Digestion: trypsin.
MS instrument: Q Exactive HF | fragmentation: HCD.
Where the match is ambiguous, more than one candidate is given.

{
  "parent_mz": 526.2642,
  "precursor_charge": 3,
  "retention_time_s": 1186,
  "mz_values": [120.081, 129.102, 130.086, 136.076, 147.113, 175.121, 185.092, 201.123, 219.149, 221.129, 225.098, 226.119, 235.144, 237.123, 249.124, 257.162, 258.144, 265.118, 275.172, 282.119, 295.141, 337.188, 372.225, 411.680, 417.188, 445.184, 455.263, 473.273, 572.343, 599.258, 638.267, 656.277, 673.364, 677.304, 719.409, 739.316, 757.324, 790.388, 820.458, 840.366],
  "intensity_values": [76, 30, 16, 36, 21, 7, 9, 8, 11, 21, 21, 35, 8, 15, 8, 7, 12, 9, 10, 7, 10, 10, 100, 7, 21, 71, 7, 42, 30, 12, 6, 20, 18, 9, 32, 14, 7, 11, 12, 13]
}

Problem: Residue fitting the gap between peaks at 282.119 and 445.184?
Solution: The difference is 163.065, which corresponds to tyrosine (Y), residue mass 163.063.

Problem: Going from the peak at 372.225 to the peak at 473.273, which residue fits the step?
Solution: Delta = 101.048; match: threonine (T) (residue mass 101.048).

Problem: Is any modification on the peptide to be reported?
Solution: Nope.

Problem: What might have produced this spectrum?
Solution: HSGYPGGTTFVTPQK
Posterior probability: 0.99

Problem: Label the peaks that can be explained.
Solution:
immonium F	120.081
y1-H2O	129.102
y1-NH3	130.086
immonium Y	136.076
y1	147.113
VT internal	201.123
TF-CO internal	221.129
b2	225.098
PQ internal	226.119
TF internal	249.124
y2-H2O	257.162
y2-NH3	258.144
y2	275.172
b3	282.119
y3	372.225
a4	417.188
b4	445.184
y4-H2O	455.263
y4	473.273
y5	572.343
b6	599.258
b7-H2O	638.267
b7	656.277
y6	719.409
b8-H2O	739.316
b8	757.324
y7	820.458
b9-H2O	840.366

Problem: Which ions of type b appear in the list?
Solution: b2, b3, b4, b6, b7 and b8.

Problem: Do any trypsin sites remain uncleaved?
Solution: No site was missed.

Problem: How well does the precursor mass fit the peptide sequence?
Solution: The calculated m/z is 526.2633, so the error is +1.7 ppm.